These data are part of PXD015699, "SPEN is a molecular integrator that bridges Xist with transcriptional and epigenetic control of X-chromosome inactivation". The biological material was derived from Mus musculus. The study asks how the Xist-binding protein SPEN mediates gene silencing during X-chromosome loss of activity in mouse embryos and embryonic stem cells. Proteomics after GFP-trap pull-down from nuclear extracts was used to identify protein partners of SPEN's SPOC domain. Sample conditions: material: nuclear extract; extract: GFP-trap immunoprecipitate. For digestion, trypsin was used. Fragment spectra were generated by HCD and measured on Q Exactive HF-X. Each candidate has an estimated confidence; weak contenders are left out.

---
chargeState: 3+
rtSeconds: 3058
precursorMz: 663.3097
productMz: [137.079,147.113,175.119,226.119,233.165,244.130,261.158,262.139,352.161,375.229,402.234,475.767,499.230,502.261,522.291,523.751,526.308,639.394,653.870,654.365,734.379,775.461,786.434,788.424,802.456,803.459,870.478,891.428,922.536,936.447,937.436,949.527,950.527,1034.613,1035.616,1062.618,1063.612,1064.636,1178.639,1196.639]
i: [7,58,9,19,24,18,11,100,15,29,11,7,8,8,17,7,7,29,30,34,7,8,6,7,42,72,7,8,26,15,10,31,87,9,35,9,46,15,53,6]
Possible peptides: {"VDHFWGLDDDGDLKGGNK": "high"}
Modifications: none
Molecular formula: C87H126N24O30
Theoretical neutral mass: 1986.9072 Da
Protein match: SUN domain-containing protein 1 (Sun1, Q9D666)
Residues: 147-164
Neutral mass: 1986.907 Da
Order not shown by the fragments: V1-H3, W5-D10, G11-G16
Fragment matches: 147.113 [y1], 244.130 [y2-NH3], 261.158 [y2], 352.161 [b3], 499.230 [b4], 788.424 [y8]